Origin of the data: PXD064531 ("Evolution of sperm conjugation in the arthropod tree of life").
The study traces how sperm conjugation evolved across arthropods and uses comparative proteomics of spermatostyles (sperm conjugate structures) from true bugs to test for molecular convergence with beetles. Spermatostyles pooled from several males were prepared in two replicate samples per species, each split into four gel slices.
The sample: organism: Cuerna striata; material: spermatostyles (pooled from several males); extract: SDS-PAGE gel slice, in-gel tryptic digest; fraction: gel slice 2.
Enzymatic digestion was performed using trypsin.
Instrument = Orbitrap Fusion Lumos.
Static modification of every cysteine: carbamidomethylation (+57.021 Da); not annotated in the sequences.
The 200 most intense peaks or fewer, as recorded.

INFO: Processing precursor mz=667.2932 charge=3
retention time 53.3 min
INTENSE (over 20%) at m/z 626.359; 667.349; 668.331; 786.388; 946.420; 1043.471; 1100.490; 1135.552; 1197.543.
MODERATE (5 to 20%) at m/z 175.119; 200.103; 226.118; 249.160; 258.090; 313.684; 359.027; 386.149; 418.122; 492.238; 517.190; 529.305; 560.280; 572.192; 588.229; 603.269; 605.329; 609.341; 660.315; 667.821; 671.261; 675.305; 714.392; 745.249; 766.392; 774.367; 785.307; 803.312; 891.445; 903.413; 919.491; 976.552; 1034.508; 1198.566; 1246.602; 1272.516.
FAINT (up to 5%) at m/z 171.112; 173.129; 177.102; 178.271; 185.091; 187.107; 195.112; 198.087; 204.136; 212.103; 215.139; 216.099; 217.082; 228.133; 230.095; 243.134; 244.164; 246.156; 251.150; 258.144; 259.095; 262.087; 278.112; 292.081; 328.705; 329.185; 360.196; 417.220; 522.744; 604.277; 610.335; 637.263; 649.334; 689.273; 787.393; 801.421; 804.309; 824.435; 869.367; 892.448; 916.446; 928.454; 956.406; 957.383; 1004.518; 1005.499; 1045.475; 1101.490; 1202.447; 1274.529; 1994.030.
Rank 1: PQCMATNPGPCCPPSVAR (confidence 99%)
Mods: only the fixed ones
Molecular formula: C80H130N26O26S4
Precursor error: +2.3 ppm
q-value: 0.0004
Observed mass: 1998.858 Da
Matched peaks: y1 at 175.119 | y2 at 246.156 | y5 at 529.305 | y6 at 626.359 | y6++ at 313.684 | y7 at 786.388 | y8 at 946.420 | y9 at 1043.471 | y10 at 1100.490 | y11 at 1197.543 | b2 at 226.118 | b3 at 386.149 | b4 at 517.190 | b5 at 588.229 | b6 at 689.273 | b7 at 803.312 | b9 at 957.383 | y6-NH3 at 609.341 | b6-H2O at 671.261 | b7-H2O at 785.307 | VA internal at 171.112 | PS internal at 185.091 | SV internal at 187.107 | PP internal at 195.112 | TN-H2O internal at 198.087 | NP internal at 212.103 | TN internal at 216.099 | PC-CO internal at 230.095 | PC internal at 258.090 | SVA internal at 258.144 | PCC internal at 418.122 | PGPCC internal at 572.192 | PC internal iso1 at 259.095 | y7 iso1 at 787.393 | b7 iso1 at 804.309 | y10 iso1 at 1101.490